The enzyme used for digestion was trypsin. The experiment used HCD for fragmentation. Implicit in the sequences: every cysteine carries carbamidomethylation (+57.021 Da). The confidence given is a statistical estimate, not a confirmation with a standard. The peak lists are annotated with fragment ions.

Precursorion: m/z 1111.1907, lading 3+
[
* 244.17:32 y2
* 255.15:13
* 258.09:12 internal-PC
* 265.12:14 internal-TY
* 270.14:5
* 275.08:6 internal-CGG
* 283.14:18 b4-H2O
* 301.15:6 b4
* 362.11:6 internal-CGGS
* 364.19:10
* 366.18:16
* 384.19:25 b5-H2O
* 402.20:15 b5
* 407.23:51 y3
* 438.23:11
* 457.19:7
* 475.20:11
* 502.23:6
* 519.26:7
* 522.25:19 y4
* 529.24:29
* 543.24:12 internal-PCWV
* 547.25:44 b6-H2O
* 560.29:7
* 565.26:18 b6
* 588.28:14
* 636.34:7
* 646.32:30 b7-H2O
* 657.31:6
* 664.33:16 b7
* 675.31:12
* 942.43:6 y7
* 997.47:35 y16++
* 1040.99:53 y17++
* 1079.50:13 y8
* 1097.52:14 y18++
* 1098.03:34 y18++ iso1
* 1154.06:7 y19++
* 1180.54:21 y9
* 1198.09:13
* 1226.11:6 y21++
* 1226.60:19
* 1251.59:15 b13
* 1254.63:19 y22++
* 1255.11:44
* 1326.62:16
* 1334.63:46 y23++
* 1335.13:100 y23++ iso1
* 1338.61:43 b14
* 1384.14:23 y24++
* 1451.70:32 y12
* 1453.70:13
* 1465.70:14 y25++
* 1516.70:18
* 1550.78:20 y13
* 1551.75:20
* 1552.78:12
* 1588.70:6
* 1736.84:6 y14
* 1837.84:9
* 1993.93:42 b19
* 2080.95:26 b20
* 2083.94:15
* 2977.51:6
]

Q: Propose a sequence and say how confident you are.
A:
  GGSVTYVCGGSLISPCWVISATHCFIDYPK | 0.99

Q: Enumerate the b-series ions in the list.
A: b4, b5, b6, b7, b13, b14, b19 and b20.

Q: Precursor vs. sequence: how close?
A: Calculated m/z: 1111.1910; error: -0.3 ppm.

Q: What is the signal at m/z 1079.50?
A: m/z 1079.50 is labelled y8, which refers to the last 8 residues (HCFIDYPK), charge 1+.